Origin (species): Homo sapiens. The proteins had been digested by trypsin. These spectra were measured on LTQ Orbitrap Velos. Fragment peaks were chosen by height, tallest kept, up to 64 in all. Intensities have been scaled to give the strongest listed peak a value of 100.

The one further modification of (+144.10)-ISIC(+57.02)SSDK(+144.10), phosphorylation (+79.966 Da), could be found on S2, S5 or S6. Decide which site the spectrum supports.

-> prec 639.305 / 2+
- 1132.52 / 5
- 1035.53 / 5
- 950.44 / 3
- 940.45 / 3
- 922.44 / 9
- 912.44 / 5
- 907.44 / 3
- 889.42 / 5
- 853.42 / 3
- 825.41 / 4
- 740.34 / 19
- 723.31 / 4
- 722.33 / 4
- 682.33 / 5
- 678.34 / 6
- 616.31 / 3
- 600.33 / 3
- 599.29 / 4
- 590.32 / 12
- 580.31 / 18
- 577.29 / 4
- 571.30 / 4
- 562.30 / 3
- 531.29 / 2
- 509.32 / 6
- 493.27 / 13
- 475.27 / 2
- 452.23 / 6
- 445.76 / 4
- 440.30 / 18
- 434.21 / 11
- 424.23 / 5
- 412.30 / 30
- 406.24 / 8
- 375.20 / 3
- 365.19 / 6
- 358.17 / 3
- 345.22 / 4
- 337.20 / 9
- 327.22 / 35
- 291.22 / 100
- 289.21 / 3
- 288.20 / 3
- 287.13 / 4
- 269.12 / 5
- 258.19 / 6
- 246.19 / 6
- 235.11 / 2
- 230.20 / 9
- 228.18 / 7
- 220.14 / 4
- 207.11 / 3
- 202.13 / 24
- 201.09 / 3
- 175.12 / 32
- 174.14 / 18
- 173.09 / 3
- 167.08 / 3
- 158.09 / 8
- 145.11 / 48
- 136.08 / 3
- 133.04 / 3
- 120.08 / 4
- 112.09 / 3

Looking at y4 at 580.31, y5 at 740.34 and y6 at 853.42, the match is with S2, not with S5. A modification at S2 accounts for y3 at 493.27, y4 at 580.31 and y5 at 740.34, whereas one at S6 does not. The modification lies on S2, hence (+144.10)-IS(+79.97)IC(+57.02)SSDK(+144.10).

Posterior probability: 99%
Fragment matches:
- y1, 291.22
- intact tag, 145.11
- b2-H3PO4, 327.22
- y5, 740.34
- b3-H3PO4, 440.30
- y4, 580.31
- y3, 493.27
- precursor-H3PO4^2, 590.32
- a1, 230.20
- y7-H3PO4, 922.44
- y2, 406.24
- b1, 258.19
- b7-H3PO4, 889.42
- y5-NH3, 723.31
- y5-H2O, 722.33
- y6, 853.42
- b4-H3PO4, 600.33
- Imm-C(cam), 133.04
- y4-H2O, 562.30
- y3-H2O, 475.27